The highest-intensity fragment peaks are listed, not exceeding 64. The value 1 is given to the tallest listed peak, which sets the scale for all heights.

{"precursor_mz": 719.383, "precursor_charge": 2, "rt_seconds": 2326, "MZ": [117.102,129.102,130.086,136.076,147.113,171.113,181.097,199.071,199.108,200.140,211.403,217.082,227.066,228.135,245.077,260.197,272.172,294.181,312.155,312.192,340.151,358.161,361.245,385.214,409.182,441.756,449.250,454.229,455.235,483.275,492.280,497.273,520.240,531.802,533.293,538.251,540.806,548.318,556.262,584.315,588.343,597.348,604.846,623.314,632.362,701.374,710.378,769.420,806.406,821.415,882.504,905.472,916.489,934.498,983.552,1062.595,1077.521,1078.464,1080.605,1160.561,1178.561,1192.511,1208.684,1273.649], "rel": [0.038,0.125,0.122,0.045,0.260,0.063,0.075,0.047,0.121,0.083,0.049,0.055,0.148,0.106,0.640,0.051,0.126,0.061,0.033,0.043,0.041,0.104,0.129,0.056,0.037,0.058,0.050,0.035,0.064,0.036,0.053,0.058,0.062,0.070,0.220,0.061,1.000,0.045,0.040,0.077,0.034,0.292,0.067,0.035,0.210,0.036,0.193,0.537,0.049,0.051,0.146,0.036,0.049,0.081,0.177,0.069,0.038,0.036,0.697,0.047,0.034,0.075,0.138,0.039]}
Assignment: EDLPTIHVGDTIK
Conf.: 0.99
Mods: none; Elemental formula: C63H104N16O22; Matched intensity: 82%; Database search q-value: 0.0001; Protein: Large ribosomal subunit protein bL19 (rplS, P36239); Residues: 19-31; Protein's organism: Synechocystis sp.
Ions assigned: 129.102 is y_1-18, 130.086 is y_1-17, 147.113 is y_1, 171.113 is internal-PT-28, 181.097 is internal-PT-18, 199.108 is internal-PT, 217.082 is a_2, 227.066 is b_2-18, 245.077 is b_2, 260.197 is y_2, 294.181 is internal-LPT-18, 312.192 is internal-LPT, 340.151 is b_3-18, 358.161 is b_3, 361.245 is y_3, 385.214 is y_7^2, 409.182 is internal-HVGD, 441.756 is y_8^2, 449.250 is internal-PTIH, 483.275 is y_9-18^2, 492.280 is y_9^2, 531.802 is y_10-18^2, 533.293 is y_5, 538.251 is b_5-18, 540.806 is y_10^2, 548.318 is internal-PTIHV, 556.262 is b_5, 588.343 is y_11-18^2, 597.348 is y_11^2, 632.362 is y_6, 710.378 is parent-18^2, 769.420 is y_7, 806.406 is b_7, 882.504 is y_8, 905.472 is b_8, 983.552 is y_9, 1062.595 is y_10-18, 1077.521 is b_10, 1080.605 is y_10, 1160.561 is b_11-18, 1178.561 is b_11, 1273.649 is b_12-18

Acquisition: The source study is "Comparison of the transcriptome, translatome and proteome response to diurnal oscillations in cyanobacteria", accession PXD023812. Sampled organism(s): Synechocystis sp. PCC 6803 substr. GT-I. The sample: strain: PCC 6803 substrain GT-I; material: cells; medium: BG-11; setting: turbidostat photobioreactor, artificial day-night light regime, 7% CO2. Digested with trypsin. Instrument = Q Exactive HF; fragmentation = HCD.